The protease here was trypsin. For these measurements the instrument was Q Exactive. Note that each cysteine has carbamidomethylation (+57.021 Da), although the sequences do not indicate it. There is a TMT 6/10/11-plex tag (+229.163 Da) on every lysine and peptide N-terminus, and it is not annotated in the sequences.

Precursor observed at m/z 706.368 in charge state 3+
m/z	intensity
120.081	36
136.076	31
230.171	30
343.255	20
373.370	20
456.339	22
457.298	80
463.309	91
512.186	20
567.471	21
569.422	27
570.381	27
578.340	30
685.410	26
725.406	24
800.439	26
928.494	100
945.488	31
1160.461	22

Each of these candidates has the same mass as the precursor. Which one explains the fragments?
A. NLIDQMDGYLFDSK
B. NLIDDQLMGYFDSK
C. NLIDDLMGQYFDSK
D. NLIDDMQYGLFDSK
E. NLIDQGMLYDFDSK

B.

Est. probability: 0.99
Ion assignments:
120.081: imm F
136.076: imm Y
230.171: cleaved tag
457.298: b(2)+
463.309: y(2)+
570.381: b(3)+
578.340: y(3)+
685.410: b(4)+
725.406: y(4)+
800.439: b(5)+
928.494: b(6)+
945.488: y(6)+